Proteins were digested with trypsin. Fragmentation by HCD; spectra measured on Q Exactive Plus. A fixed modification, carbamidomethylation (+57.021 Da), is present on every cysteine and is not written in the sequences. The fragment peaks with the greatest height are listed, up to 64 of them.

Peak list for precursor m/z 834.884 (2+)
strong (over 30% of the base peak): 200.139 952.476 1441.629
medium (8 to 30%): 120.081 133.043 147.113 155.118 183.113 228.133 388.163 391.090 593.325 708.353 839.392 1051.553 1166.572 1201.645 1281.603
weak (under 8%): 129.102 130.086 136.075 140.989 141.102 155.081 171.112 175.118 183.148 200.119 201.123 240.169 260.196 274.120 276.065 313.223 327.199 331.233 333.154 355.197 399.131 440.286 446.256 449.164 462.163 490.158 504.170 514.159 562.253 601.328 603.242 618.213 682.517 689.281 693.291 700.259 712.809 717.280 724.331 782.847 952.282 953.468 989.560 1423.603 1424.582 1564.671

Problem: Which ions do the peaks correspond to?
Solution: 147.113 = y1, 260.196 = y2, 331.233 = y3, 446.256 = y4, 593.325 = y5, 708.353 = y6, 839.392 = y7, 952.476 = y8, 1051.553 = y9, 1166.572 = y10, 1281.603 = y11, 1441.629 = y12, 228.133 = b2, 388.163 = b3, 618.213 = b5, 717.280 = b6, 129.102 = y1-18, 130.086 = y1-17, 313.223 = y3-18, 1423.603 = y12-18, 712.809 = y12-17(2+), 700.259 = b6-17, 200.139 = a2, 274.120 = IC internal, 276.065 = CD internal, 391.090 = CDD internal, 449.164 = DFDA internal, 490.158 = CDDV internal, 504.170 = ICDD internal, 120.081 = imm. F, 133.043 = imm. C(cam)

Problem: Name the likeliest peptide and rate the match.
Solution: NICDDVLMDFDALK
Certainty: very high
Next best: none in contention

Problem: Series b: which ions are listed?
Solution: b2, b3, b5 and b6.

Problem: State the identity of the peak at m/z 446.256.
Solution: The signal at m/z 446.256 is annotated y4: the last 4 residues (DALK), charge 1+.

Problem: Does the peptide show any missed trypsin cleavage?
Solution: Zero missed sites.

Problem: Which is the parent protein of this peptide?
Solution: NADH dehydrogenase [ubiquinone] flavoprotein 1, mitochondrial (AXG93_977s1130, A0A176WBR8), residues 415 to 428; number of other genes with the same peptide: 1.